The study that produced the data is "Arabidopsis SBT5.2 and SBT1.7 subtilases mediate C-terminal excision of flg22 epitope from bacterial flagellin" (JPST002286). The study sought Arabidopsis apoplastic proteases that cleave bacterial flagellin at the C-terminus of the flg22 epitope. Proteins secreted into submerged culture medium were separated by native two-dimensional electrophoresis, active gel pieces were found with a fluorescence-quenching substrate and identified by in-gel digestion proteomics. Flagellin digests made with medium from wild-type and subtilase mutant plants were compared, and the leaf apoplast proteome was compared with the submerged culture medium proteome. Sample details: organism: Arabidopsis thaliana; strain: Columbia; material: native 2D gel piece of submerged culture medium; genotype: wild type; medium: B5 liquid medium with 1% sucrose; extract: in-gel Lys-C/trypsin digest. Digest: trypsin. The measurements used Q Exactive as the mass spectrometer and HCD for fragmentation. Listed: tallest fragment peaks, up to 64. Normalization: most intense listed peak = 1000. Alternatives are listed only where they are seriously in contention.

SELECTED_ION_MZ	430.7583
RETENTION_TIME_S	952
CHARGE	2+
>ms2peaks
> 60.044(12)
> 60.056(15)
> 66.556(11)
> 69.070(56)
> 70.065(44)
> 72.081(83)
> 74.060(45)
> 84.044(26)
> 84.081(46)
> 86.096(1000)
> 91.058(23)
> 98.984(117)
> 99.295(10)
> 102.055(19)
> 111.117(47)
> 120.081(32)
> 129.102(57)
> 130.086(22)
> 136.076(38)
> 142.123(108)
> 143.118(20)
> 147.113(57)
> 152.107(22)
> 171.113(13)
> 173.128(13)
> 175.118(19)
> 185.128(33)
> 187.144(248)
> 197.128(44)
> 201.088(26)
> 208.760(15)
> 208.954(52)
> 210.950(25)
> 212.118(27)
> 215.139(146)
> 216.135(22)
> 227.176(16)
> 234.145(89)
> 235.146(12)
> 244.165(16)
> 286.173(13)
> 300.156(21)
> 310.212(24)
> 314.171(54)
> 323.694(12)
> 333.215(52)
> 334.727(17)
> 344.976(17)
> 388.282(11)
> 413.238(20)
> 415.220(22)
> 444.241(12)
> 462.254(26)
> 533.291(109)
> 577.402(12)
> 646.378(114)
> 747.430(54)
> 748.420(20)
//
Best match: ITIAEVSK 0.99
Modifications: none
Theoretical neutral mass: 859.5015 Da
Matched intensity: 75%
Cleavages seen: 7 of 7
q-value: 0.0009
Observed mass: 859.502 Da
Residues the ladder does not order: none
Labelled peaks: 86.10 immonium L/I | 187.14 a2 | 215.14 b2 | 646.38 y6 | 533.29 y5 | 234.15 y2 | 72.08 immonium V | 147.11 y1 | 129.10 y1-H2O | 314.17 internal IAE | 747.43 y7 | 333.22 y3 | 84.08 immonium K-NH3 | 74.06 immonium T | 197.13 b2-H2O | 185.13 internal IA | 84.04 immonium E-H2O | 462.25 y4 | 201.09 internal AE | 310.21 b3-H2O | 130.09 y1-NH3 | 415.22 internal TIAE | 216.14 y2-H2O | 300.16 internal AEV | 413.24 internal IAEV | 102.06 immonium E | 323.69 y6 2+ | 60.04 immonium S | 444.24 y4-H2O